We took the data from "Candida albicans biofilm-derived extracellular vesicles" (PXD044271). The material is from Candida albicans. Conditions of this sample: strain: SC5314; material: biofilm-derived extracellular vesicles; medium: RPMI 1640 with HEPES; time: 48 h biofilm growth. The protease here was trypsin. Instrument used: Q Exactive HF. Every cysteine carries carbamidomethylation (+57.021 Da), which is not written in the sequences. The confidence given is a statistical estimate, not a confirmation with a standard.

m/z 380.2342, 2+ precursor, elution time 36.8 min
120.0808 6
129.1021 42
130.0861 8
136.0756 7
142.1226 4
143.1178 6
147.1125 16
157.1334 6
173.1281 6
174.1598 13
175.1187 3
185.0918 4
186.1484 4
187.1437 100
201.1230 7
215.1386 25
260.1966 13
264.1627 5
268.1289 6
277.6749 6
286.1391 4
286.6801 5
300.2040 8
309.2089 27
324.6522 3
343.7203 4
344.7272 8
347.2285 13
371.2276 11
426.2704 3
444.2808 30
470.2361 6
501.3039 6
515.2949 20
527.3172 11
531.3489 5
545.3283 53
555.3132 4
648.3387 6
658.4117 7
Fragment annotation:
| m/z | ion |
|---|---|
| 129.10 | y1-H2O |
| 130.09 | y1-NH3 |
| 147.11 | y1 |
| 173.13 | internal-SI-CO |
| 185.09 | internal-PS |
| 187.14 | a2 |
| 201.12 | internal-SI |
| 215.14 | b2 |
| 260.20 | y2 |
| 264.16 | y5-H2O++ |
| 268.13 | internal-TPS-H2O |
| 286.14 | internal-TPS |
| 347.23 | y3 |
| 371.23 | precursor-H2O++ |
| 426.27 | y4-H2O |
| 444.28 | y4 |
| 527.32 | y5-H2O |
| 545.33 | y5 |
| 658.41 | y6 |
Top hit: TLTPSIK
Est. probability: 99%
Modifications: none | Monoisotopic mass: 758.4538 Da | Precursor error: +0.1 ppm | Matched intensity: 70% | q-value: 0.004 | Protein: Agglutinin-like protein 3 (ALS3, Q59L12) | Protein positions: 117-123 | Organism: Candida albicans | Order not shown by the fragments: none